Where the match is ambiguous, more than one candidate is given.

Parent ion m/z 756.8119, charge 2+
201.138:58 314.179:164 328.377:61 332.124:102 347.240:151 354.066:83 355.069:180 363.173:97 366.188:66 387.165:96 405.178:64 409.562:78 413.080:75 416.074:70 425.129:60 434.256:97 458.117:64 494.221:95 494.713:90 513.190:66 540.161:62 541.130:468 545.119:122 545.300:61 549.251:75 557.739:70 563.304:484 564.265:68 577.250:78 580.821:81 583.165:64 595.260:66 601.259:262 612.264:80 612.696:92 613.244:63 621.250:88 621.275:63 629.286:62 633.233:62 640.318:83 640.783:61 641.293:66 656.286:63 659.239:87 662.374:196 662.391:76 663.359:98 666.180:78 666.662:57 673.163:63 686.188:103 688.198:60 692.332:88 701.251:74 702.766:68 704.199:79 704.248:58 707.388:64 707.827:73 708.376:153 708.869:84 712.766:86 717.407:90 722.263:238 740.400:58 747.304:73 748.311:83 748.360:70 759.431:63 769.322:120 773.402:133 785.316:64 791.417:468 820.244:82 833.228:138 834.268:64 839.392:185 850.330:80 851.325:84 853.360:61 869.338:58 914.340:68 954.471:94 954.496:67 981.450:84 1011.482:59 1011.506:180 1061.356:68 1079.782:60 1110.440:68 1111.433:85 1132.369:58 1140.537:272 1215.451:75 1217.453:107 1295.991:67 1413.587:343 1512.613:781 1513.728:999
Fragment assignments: b(2)-H2O at 355.069, y(4) at 434.256, b(4)-H2O at 541.130, y(5)-H2O at 545.300, y(5) at 563.304, y(6) at 662.374, b(5)-H2O at 704.199, precursor-H3PO4++ at 707.827, precursor-NH3++ at 748.311, y(7)-H2O at 773.402, y(7) at 791.417, b(6)-H2O at 833.228, y(8) at 954.471, y(9) at 1011.506, b(8)-H2O at 1061.356, y(10) at 1140.537, precursor at 1512.613
Peptide: EY(+79.97)EGYEVESSLK
Assignment confidence: 99%
Modified residues: phosphorylation on Y2 | Bond coverage: 7 of 11 | Measured neutral mass: 1511.609 Da | Order not fixed by the main ion series: E1-Y2, S9-K12

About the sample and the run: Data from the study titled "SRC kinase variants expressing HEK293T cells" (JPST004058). Organism(s): Homo sapiens. Sample details: strain: HEK293T; material: cell lysate; extract: TiO2 phosphopeptide enrichment. Protease for the digest: trypsin.